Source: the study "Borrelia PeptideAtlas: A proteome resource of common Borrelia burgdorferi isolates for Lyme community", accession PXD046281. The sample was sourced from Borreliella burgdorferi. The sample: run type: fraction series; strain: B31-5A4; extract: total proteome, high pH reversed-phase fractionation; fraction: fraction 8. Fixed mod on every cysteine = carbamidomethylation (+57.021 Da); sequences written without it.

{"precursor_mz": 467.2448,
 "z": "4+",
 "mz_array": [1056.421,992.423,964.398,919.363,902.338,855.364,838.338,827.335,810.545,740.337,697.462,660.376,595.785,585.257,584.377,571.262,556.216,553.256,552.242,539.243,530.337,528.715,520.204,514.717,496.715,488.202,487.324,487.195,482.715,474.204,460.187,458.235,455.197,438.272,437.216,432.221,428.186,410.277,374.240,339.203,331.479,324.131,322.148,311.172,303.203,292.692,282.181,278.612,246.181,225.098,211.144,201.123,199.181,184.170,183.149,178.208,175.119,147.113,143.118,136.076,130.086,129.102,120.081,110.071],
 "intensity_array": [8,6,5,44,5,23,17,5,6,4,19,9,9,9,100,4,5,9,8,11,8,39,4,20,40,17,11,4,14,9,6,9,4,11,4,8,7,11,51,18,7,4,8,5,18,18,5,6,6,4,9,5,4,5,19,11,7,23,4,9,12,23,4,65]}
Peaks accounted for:
147.113 y1
246.181 y2
303.203 y3
374.240 y4
487.324 y5
584.377 y6
292.692 y6^2
697.462 y7
810.545 y8
919.363 b8
460.187 b8^2
1056.421 b9
528.715 b9^2
585.257 b10^2
129.102 y1-18
130.086 y1-17
556.216 b5-64
740.337 b7-64
855.364 b8-64
992.423 b9-64
183.149 int(IP-28)
211.144 int(IP)
282.181 int(PIA)
324.131 int(ADH)
339.203 int(PIAG)
437.216 int(HDIA)
438.272 int(PIAGV)
110.071 Imm-H
136.076 Imm-Y
Peptide call: M[+15.9949]GYHDIADHIIPIAGVK, probability 99%
Modifications: oxidation on M1
Chemical formula: C84H132N22O24S
Calculated mass: 1864.9506 Da
Mass error: -0.2 ppm
Matched intensity: 65%
Bond coverage: 9 of 16
Neutral mass: 1864.950 Da
Order not fixed by the main ion series: M1-D8